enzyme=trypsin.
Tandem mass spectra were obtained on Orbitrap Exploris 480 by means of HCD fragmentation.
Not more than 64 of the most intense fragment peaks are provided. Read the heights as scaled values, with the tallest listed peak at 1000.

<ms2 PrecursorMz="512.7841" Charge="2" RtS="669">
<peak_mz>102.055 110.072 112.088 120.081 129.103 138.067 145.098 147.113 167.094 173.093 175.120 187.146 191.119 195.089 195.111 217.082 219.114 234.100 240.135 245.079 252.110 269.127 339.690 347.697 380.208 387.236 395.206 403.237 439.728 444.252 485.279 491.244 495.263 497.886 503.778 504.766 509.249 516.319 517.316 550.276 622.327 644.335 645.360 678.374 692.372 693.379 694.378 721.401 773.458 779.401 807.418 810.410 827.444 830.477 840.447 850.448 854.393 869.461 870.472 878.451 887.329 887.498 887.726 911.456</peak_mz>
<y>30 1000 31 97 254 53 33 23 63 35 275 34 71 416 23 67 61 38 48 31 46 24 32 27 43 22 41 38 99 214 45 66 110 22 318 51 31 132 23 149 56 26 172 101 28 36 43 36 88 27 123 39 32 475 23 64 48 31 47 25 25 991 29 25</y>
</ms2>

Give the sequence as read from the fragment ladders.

For the precursor at m/z 512.7841 in charge state 2+, the neutral mass is 1023.554 Da.

y fragments, read from the C-terminus, starting with one water and one proton (19.018):
y1 175.120: +156.102 = R
y3 403.237: +228.117 = perhaps D + L/I, or E + V (order unknown)
y4 516.319: +113.082 = L/I
y5 645.360: +129.041 = E
y6 773.458: +128.098 = K
y7 830.477: +57.019 = G
y8 887.498: +57.021 = G
From the last y ion to the intact peptide (MH+): 137.06 = H

Reading the b ions from the N-terminus, with a proton (1.007) as the start:
b2 195.089: +194.082 = perhaps G + H (order unknown)
b3 252.110: +57.021 = G
b4 380.208: +128.098 = K
b5 509.249: +129.041 = E
b6 622.327: +113.078 = L/I
b7 721.401: +99.074 = V
b8 850.448: +129.047 = E
The gap from the last b ion to the whole peptide (MH+, less water) is 156.10, which corresponds to R

Matched to HGGKEIVER, 1023.546 Da calc. These steps cannot tell L from I.

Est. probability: 99%
Fragment matches: 102.06 -> immonium E; 110.07 -> immonium H; 112.09 -> immonium R-17; 167.09 -> a2; 175.12 -> y1; 195.09 -> b2; 234.10 -> b3-18; 252.11 -> b3; 380.21 -> b4; 387.24 -> y6^2; 403.24 -> y3; 444.25 -> y8^2; 491.24 -> b5-18; 503.78 -> prec-18^2; 509.25 -> b5; 516.32 -> y4; 622.33 -> b6; 645.36 -> y5; 721.40 -> b7; 773.46 -> y6; 830.48 -> y7; 850.45 -> b8; 870.47 -> y8-17; 887.50 -> y8